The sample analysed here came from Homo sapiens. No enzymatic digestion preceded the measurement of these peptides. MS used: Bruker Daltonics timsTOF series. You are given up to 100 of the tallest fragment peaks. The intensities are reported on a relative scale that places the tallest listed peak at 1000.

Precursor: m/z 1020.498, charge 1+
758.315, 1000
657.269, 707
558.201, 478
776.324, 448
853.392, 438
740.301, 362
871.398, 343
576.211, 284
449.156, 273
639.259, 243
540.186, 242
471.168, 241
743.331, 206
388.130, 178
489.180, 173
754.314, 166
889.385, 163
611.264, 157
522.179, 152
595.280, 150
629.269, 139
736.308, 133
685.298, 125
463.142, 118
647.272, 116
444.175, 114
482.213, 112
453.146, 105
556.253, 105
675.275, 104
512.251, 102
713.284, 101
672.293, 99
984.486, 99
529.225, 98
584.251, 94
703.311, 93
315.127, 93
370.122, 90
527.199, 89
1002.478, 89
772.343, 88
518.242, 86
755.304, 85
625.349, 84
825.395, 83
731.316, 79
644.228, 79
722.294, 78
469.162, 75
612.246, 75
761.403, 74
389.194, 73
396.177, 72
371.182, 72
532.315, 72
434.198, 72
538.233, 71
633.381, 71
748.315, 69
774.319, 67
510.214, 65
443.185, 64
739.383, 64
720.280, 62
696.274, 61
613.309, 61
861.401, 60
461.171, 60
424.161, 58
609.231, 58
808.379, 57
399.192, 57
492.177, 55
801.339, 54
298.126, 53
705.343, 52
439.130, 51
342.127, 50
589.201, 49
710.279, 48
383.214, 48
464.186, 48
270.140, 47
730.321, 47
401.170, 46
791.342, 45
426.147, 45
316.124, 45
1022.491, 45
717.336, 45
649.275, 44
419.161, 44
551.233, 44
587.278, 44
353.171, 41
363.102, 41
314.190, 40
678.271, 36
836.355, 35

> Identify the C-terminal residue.
Leucine or isoleucine, written L/I.

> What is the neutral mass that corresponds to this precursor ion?
Computed: 1019.491 Da. Method: (m/z − 1.00728) × 1.

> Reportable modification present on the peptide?
No modifications to list.

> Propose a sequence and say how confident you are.
EEETSVTIL [99%]

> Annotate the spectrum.
532.315 -> y5; 633.381 -> y6 +T; 388.130 -> b3 +EEE; 489.180 -> b4 +T; 576.211 -> b5 +S; 675.275 -> b6 +V; 776.324 -> b7 +T; 889.385 -> b8 +I; 471.168 -> b4-H2O; 558.201 -> b5-H2O; 657.269 -> b6-H2O; 758.315 -> b7-H2O; 871.398 -> b8-H2O; 647.272 -> a6; 861.401 -> a8; 1002.478 -> parent-H2O; 389.194 -> internal-TSVT